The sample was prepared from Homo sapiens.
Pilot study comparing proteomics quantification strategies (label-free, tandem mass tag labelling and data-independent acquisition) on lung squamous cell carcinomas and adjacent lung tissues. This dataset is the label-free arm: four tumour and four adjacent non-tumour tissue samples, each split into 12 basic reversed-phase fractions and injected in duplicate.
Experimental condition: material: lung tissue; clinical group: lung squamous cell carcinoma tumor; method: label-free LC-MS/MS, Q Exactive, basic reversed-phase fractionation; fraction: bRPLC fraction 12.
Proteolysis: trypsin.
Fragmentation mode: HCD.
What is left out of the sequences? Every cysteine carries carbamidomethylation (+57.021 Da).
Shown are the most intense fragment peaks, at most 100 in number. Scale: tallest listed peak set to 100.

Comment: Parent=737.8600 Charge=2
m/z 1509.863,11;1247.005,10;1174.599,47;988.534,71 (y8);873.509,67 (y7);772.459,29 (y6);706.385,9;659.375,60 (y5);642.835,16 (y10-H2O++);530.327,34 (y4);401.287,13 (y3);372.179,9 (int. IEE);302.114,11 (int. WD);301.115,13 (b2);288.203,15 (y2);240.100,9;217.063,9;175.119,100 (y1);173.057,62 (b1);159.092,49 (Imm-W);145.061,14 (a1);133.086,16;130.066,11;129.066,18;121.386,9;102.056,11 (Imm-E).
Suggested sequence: [+43.0058]-EQWDTIEELIR
Posterior probability: 99%
Modifications: carbamylation on the N-terminus | Error: -3.1 ppm | Share of listed intensity explained: 79% | Bonds covered: 10 of 10 | Source protein: 2,4-dienoyl-CoA reductase [(3E)-enoyl-CoA-producing], mitochondrial (DECR1, Q16698) | Position in protein: 320-330